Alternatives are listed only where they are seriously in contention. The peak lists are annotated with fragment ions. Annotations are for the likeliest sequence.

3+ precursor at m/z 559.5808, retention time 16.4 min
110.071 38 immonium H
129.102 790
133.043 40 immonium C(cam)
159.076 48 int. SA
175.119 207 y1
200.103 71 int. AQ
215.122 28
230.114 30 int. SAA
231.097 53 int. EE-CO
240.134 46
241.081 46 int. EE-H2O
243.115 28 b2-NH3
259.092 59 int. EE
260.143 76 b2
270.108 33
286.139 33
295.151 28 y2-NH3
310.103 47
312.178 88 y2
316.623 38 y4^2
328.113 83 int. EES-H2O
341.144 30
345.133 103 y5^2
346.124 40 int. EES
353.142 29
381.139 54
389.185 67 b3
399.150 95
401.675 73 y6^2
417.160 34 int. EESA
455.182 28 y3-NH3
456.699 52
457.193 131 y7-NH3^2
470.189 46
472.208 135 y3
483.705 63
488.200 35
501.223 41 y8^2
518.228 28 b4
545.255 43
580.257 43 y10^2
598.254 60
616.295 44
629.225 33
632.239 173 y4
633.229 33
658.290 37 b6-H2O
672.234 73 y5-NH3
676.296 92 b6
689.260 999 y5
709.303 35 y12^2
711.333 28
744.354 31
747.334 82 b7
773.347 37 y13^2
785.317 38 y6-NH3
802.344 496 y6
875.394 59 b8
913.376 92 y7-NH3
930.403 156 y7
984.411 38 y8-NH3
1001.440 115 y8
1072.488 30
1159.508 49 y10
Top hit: MKEESAAQLGC[+57.0215]C[+57.0215]HR, 99%
Molecular formula: C65H109N23O23S3; Theoretical neutral mass: 1675.7229 Da; Mass error: -1.4 ppm; Bonds covered: 12 of 13; Precursor neutral mass: 1675.721 Da; Residues the ladder does not order: S5-A6

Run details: Which fragmentation method? HCD. The peptides are synthetic standards.